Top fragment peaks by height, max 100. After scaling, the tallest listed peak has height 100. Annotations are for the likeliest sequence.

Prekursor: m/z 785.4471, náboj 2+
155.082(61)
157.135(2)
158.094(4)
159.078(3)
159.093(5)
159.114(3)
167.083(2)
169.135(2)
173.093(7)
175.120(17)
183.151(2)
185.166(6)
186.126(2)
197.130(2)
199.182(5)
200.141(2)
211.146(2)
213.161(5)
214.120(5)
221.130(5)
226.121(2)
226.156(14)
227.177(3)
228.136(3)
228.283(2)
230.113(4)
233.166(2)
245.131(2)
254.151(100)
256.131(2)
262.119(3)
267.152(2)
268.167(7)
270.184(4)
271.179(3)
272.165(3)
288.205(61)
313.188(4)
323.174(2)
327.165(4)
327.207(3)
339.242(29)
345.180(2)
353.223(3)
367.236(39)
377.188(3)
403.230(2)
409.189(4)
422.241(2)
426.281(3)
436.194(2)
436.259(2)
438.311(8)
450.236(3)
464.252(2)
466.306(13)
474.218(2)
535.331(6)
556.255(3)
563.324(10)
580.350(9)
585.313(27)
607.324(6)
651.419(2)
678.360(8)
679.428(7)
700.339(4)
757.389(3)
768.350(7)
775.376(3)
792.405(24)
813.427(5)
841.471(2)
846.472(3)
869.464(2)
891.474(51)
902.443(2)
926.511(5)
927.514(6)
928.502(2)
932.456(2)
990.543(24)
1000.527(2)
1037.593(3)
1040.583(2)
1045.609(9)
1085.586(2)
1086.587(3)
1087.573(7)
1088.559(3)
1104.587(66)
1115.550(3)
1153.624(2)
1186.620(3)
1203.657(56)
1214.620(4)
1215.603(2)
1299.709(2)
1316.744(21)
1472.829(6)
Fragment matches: y1+ at 175.120, y2+ at 288.205, y3+ at 403.230, y5+ at 607.324, y6+ at 678.360, y7+ at 792.405, y8+ at 891.474, y9+ at 990.543, y10+ at 1104.587, y11+ at 1203.657, y12+ at 1316.744, y14+ at 1472.829, b2+ at 155.082, b3+ at 254.151, b4+ at 367.236, b5+ at 466.306, b6+ at 580.350, y1-NH3+ at 158.094, y2-NH3+ at 271.179, y7-NH3+ at 775.376, y11-NH3+ at 1186.620, y12-NH3+ at 1299.709, b6-NH3+ at 563.324, a3+ at 226.156, a4+ at 339.242, a5+ at 438.311, int. VI-CO at 185.166, int. VN-CO at 186.126, int. VI at 213.161, int. VN at 214.120, int. GVI at 270.184, int. VNV at 313.188, int. IVN at 327.207
Ranked matches:
1. PGVIVNVVNAGFDLR (0.99)
Modifications: none; Elemental formula: C71H116N20O20; Theoretical neutral mass: 1568.8675 Da; Precursor error: +7.7 ppm; Matched intensity: 73%; Backbone bonds with an ion: 13 of 14

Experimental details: Sample organism: Bombyx mori. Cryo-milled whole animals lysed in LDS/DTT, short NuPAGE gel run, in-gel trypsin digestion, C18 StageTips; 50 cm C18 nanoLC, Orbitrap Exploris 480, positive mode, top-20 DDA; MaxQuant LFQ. The digest was prepared with trypsin. Setup: Orbitrap Exploris 480, HCD.